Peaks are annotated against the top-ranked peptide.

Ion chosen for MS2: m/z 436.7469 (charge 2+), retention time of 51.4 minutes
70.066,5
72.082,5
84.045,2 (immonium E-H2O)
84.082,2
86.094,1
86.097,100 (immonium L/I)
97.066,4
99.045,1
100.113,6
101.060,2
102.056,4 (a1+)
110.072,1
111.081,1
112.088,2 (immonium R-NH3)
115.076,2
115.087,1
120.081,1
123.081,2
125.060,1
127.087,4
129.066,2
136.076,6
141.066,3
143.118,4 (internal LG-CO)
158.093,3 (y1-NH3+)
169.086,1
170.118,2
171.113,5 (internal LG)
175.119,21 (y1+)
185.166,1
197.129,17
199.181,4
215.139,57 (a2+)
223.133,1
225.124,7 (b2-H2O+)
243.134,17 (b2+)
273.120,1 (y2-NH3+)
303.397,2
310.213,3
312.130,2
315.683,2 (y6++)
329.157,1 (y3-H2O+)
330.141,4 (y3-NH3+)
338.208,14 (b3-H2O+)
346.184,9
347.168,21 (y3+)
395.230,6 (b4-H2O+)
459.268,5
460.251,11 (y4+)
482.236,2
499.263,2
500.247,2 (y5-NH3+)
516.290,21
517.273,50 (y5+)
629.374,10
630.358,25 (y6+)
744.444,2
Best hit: ELLGLGN(deam)R
Est. probability: 99%
Next best: none
Mods: deamidation on N7
Molecular formula: C37H65N11O13
Precursor mass error: +3.3 ppm
Intensity explained: 73%
Cleavages seen: 5 of 7
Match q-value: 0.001

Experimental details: Source species: Methanococcus maripaludis. Experimental condition: strain: JJ (DSM 2067); genome: CP026606; material: cells; medium: McSe medium. Digestion was done with trypsin. Data were collected with HCD fragmentation on Q Exactive.